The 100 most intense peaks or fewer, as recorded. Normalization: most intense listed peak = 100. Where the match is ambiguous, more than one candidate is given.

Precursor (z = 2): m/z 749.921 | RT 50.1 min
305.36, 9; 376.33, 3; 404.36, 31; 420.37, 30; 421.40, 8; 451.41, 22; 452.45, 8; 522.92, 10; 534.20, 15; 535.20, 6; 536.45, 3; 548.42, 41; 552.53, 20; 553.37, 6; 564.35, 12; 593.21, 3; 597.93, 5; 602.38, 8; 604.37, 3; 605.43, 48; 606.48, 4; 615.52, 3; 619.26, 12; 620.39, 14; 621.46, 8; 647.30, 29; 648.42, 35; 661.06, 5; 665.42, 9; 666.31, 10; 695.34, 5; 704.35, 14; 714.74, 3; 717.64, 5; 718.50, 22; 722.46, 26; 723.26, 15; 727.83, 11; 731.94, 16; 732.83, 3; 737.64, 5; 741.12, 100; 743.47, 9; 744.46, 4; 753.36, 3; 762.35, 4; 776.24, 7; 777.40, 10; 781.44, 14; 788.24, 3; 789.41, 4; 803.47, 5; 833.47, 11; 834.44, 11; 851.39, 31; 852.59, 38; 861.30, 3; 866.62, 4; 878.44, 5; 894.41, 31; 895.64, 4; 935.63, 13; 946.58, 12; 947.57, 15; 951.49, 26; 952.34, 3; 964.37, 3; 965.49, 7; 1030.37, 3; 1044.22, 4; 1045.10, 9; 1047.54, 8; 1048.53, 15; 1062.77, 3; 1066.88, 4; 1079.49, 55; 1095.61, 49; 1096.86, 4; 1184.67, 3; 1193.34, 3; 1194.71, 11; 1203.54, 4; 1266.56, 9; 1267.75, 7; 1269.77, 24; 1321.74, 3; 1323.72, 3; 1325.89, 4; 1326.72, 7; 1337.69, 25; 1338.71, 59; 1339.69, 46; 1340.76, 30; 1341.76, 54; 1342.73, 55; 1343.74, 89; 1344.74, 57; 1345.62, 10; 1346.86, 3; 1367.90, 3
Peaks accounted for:
376.33 → a1+
404.36 → b1+
451.41 → y1+
452.45 → y1+ isotope
548.42 → y2+
564.35 → b2+
605.43 → y3+
606.48 → y3+ isotope
718.50 → y4+
741.12 → prec-H2O++
753.36 → a4+
781.44 → b4+
894.41 → b5+
935.63 → y6+
951.49 → b6+
952.34 → b6+ isotope
1048.53 → b7+
1095.61 → y7+
Candidates:
* (+304.21)-VC(+57.02)GC(+57.02)LGPK(+304.21) (high)
PTMs: a TMTpro tag on the N-terminus, carbamidomethylation on C2, carbamidomethylation on C4 and a TMTpro tag on K8
Elemental formula: C52[13C]14H113N13[15N]4O17S2
Calculated mass: 1497.8293 Da
Intensity explained: 28%
Bonds covered: 6 of 7
Protein: Programmed cell death protein 2 (PDCD2, Q16342)
Location: 137-144
Protein's organism: Homo sapiens
Observed mass: 1497.827 Da
Residues whose order the peaks leave open: G3-C4

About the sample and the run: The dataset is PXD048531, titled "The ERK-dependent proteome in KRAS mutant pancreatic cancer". Species: Homo sapiens. Conditions of this sample: material: cultured cells; health: pancreatic ductal adenocarcinoma (KRAS mutant); extract: total peptides (global proteome); multiplexed conditions: SCH772984 1 uM vs vehicle (DMSO), 1 h and 24 h; fraction: 15. The peptides result from digestion with trypsin. Instrument: Orbitrap Fusion Lumos; fragmentation: CID. MS2 resolution: low (0.5 m/z tolerance).